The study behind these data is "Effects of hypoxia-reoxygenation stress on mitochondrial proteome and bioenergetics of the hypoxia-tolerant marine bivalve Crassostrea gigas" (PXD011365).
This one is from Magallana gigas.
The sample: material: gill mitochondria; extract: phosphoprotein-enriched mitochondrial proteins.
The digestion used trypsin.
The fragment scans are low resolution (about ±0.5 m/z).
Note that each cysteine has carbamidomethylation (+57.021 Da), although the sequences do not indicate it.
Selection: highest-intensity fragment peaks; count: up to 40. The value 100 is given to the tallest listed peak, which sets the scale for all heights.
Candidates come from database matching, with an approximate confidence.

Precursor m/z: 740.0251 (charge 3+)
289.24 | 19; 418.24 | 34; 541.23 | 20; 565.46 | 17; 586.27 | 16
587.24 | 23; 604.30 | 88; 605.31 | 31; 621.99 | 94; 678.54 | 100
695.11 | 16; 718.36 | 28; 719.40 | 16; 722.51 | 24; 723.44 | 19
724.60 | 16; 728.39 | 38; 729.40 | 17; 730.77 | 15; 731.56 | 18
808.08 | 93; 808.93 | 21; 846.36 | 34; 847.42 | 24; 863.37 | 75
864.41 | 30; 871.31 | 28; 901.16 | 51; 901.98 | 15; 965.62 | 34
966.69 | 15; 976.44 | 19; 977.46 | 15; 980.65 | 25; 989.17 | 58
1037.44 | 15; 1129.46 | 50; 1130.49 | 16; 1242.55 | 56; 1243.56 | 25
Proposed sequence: LQALDSGWEELLQMWENR, 99%
Mods: none | Elemental formula: C98H148N26O31S | Monoisotopic mass: 2217.0525 Da | Explained intensity: 81% | Bond coverage: 9 of 17 | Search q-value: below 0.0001 | Residues whose order the peaks leave open: L1-Q2, A3-D5, S6-W8, Q13-M14, N17-R18
Labelled peaks:
- 289.24: y2
- 418.24: y3
- 604.30: y4
- 863.37: y6
- 976.44: y7
- 989.17: y16^2+
- 541.23: b5
- 871.31: b8
- 1129.46: b10
- 565.46: b10^2+
- 1242.55: b11
- 621.99: b11^2+
- 678.54: b12^2+
- 808.08: b14^2+
- 901.16: b15^2+
- 965.62: b16^2+
- 586.27: y4-H2O
- 587.24: y4-NH3
- 718.36: y5-NH3
- 846.36: y6-NH3
- 605.31: y4 isotope
- 719.40: y5-NH3 isotope
- 847.42: y6-NH3 isotope
- 864.41: y6 isotope
- 977.46: y7 isotope
- 1130.49: b10 isotope
- 1243.56: b11 isotope